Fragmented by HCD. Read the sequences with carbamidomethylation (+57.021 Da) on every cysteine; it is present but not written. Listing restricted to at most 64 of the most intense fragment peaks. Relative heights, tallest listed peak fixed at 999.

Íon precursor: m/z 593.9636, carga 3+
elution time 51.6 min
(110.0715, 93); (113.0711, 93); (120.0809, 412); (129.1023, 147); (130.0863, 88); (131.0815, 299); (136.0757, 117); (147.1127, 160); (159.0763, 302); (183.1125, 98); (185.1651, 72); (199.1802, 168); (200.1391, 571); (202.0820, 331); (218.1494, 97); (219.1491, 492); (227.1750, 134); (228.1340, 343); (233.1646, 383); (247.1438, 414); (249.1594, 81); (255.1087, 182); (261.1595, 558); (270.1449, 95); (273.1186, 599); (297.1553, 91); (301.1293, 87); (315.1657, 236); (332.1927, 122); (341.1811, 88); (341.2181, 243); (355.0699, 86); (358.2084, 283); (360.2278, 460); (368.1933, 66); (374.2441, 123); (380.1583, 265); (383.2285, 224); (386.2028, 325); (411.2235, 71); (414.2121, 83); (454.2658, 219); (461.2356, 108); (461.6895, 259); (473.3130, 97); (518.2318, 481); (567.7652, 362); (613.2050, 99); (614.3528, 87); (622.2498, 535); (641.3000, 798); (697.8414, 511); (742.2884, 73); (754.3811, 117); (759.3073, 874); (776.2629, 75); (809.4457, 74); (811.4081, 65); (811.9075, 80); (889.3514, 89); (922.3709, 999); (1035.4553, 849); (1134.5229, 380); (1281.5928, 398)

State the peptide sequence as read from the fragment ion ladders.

The precursor appears at m/z 593.9636 with charge 3+; its neutral mass is 1778.869 Da.

y series, read from the C-terminus, starting from water plus a proton (19.018):
y1 147.1127: +128.0949 = K
y2 218.1494: +71.0367 = A
y? 622.2498: +404.1004 = unidentified residues
y? 759.3073: +137.0575 = H
y? 922.3709: +163.0636 = Y
y? 1035.4553: +113.0844 = L/I
y? 1134.5229: +99.0676 = V
y? 1281.5928: +147.0699 = F
Interval from the last y ion to the full peptide (MH+): 498.28 = unidentified residues

For the b series, read from the N-terminus and start from a proton (1.007):
b2 159.0763: +158.0690 = a gap that may be A + S, or G + T (this step gives no order)
b3 273.1186: +114.0423 = N
b4 386.2028: +113.0842 = L/I

From b 386.2028, y 1281.5928 and the neutral mass: 113.09 = L/I

These singly charged ions give only part of the sequence: <158.0690>NLLFVLYH<404.1004>AK. Read L as L or I.

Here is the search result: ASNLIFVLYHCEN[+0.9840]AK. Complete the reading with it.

AS weighs 158.069, for the gap of 158.0690.
C[+57.0215]EN[+0.9840] weighs 404.100, for the gap of 404.1004.
Peptide mass: 1778.866 Da (calculated).

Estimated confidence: 0.99
Peaks accounted for: imm(H) = 110.0715; imm(F) = 120.0809; y1-H2O = 129.1023; y1-NH3 = 130.0863; a2 = 131.0815; imm(Y) = 136.0757; y1 = 147.1127; b2 = 159.0763; int(LI-CO) = 199.1802; y2-H2O = 200.1391; int(SN) = 202.0820; y2 = 218.1494; int(FV-CO) = 219.1491; int(LI) = 227.1750; int(NL) = 228.1340; int(IF-CO) = 233.1646; int(FV) = 247.1438; b3-H2O = 255.1087; int(IF) = 261.1595; b3 = 273.1186; int(YH) = 301.1293; y3-H2O = 315.1657; int(NLI) = 341.2181; a4 = 358.2084; int(IFV) = 360.2278; b4-H2O = 368.1933; int(LIF) = 374.2441; y6 2+ = 380.1583; b4 = 386.2028; int(LYH) = 414.2121; y7 2+ = 461.6895; int(LIFV) = 473.3130; y8 2+ = 518.2318; y9 2+ = 567.7652; y5 = 622.2498; y10 2+ = 641.3000; y11 2+ = 697.8414; y6-NH3 = 742.2884; y12 2+ = 754.3811; y6 = 759.3073; y13 2+ = 811.4081; y13 2+ isotope = 811.9075; y7 = 922.3709; y8 = 1035.4553; y9 = 1134.5229; y10 = 1281.5928